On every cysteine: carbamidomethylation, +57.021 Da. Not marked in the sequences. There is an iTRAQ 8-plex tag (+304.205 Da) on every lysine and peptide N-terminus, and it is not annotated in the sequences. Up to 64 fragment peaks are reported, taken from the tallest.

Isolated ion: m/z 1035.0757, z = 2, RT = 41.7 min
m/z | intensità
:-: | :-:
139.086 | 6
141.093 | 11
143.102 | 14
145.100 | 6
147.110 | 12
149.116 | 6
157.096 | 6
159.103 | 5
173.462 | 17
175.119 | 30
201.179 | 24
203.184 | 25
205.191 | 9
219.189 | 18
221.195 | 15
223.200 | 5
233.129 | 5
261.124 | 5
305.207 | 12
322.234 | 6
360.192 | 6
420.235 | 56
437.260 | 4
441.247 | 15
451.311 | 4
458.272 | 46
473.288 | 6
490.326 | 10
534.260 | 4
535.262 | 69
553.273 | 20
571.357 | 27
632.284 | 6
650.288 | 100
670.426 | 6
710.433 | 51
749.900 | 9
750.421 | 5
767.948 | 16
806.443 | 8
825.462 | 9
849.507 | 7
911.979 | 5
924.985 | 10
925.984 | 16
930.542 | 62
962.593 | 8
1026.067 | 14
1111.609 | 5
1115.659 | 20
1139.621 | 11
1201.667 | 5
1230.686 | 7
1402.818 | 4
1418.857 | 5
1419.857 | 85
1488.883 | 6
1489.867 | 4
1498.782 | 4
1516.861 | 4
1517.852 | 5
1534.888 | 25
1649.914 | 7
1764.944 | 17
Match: DDN[Deamidated]GKPYVLPSVR
Confidence: 0.99
Runners-up: none
Calculated mass: 2068.1414 Da
Precursor mass error: -2.2 ppm
Share of listed intensity explained: 66%
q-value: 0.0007
Neutral mass: 2068.137 Da
Order not fixed by the main ion series: G4-K5, P6-Y7, P10-V12
Annotation: 175.12 -> y1, 233.13 -> int PY-CO, 261.12 -> int PY, 360.19 -> int PYV, 420.24 -> b1, 441.25 -> y4-NH3, 458.27 -> y4, 490.33 -> int GK, 535.26 -> b2, 571.36 -> y5, 632.28 -> b3-H2O, 650.29 -> b3, 670.43 -> y6, 710.43 -> y10 2+, 749.90 -> b8 2+, 767.95 -> y11 2+, 806.44 -> b9 2+, 825.46 -> y12 2+, 930.54 -> y8, 1026.07 -> precursor-H2O 2+, 1139.62 -> b5, 1402.82 -> y10-NH3, 1419.86 -> y10, 1498.78 -> b8, 1516.86 -> y11-H2O, 1517.85 -> y11-NH3, 1534.89 -> y11, 1649.91 -> y12

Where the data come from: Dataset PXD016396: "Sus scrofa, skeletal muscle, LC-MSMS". Sample source (organism): Sus scrofa domesticus. Conditions of this sample: run type: fraction series; strain: Duroc x Landrace x Large White crossbred; material: longissimus dorsi skeletal muscle; multiplexed diets: control (1.31% lysine), lysine deficiency (0.83% lysine), lysine rescue, pooled reference; fraction: 12. The sample was digested using trypsin. Spectra were acquired by HCD fragmentation; the instrument was Orbitrap Fusion.